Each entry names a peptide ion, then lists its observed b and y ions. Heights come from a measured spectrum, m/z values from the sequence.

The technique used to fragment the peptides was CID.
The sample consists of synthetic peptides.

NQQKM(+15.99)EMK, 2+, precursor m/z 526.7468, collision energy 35
243.109	2	b2
250.135	1	b4++
278.153	4	y2
371.167	1	b3
388.174	1	b6++
407.196	1	y3
453.694	3	b7++
469.725	4	y7++
499.262	100	b4
554.231	2	y4
646.298	1	b5
682.326	2	y5
775.340	6	b6
810.385	6	y6
906.381	2	b7
938.443	1	y7

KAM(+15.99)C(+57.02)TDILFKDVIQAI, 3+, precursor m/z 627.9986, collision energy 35
200.139	1	b2
203.139	5	y2
254.106	1	b4++
331.198	5	y3
347.175	1	b3
362.144	1	b6++
418.686	1	b7++
444.282	4	y4
467.274	1	y8++
475.228	4	b8++
507.205	1	b4
523.816	2	y9++
543.350	1	y5
548.762	3	b9++
580.358	1	y10++
612.809	5	b10++
658.377	1	y6
670.323	1	b11++
688.395	1	y12++
719.857	21	b12++
723.280	2	b6
768.411	1	y13++
776.399	46	b13++
786.472	2	y7
836.364	4	b7
840.428	100	b14++
841.928	11	y14++
875.947	98	b15++
877.447	10	y15++
933.540	2	y8
949.448	2	b8
1046.625	1	y9
1096.517	2	b9
1159.708	1	y10
1224.612	1	b10
1339.638	1	b11
1375.783	1	y12

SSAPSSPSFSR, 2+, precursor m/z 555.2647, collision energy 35
175.071	1	b2
175.119	1	y1
246.108	2	b3
262.151	1	y2
297.156	1	y5++
343.161	1	b4
384.188	1	y7++
409.219	1	y3
430.193	1	b5
432.714	100	y8++
468.233	42	y9++
496.251	1	y4
511.749	1	y10++
517.225	5	b6
593.304	12	y5
614.278	1	b7
680.336	5	y6
701.310	1	b8
767.368	4	y7
848.378	1	b9
864.421	30	y8
935.411	2	b10
935.458	2	y9

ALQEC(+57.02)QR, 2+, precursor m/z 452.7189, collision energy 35
175.119	15	y1
185.128	15	b2
303.178	10	y2
313.187	19	b3
360.658	100	y5++
417.200	19	y6++
442.230	23	b4
463.208	14	y3
592.251	53	y4
602.260	5	b5
720.309	38	y5
730.319	5	b6
833.393	1	y6